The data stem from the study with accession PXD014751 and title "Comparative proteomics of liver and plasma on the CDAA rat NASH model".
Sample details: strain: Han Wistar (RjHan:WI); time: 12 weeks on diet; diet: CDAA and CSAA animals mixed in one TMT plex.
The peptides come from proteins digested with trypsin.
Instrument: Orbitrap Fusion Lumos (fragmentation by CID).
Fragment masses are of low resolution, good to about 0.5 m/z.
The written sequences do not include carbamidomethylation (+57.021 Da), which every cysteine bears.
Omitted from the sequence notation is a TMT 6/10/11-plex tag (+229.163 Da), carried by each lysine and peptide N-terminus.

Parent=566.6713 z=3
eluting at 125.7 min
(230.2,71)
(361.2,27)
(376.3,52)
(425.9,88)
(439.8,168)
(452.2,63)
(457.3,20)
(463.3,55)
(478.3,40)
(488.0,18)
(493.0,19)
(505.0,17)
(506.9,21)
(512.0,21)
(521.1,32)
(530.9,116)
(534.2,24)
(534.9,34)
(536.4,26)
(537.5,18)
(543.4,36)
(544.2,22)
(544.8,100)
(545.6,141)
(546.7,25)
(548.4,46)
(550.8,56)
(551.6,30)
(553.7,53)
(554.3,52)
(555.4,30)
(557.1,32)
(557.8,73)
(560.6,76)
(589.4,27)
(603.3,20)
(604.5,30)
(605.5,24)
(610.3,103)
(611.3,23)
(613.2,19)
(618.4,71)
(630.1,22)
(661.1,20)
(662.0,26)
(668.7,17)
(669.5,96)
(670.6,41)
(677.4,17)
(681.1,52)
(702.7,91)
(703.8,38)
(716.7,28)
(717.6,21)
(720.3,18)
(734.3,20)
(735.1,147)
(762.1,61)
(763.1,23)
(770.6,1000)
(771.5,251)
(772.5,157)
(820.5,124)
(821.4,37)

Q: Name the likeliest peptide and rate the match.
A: {"MCKPIFSK": "99%"}

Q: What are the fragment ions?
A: 361.2 b1; 376.3 y1; 439.8 b3 2+; 463.3 y2; 544.8 b5 2+; 610.3 y3; 611.3 y3 13C; 669.5 y7 2+; 820.5 y5; 821.4 y5 13C

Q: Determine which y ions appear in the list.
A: y1, y2, y3, y5 and y7.

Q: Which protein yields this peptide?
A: Eukaryotic translation initiation factor 2 subunit 3, X-linked (Eif2s3, P81795), residues 310 to 317 (not unique: other genes encoding it, 1).

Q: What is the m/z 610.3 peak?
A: m/z 610.3 is identified as y3, representing the last 3 residues (FSK), charge 1+.

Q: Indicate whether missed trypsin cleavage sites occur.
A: None were missed.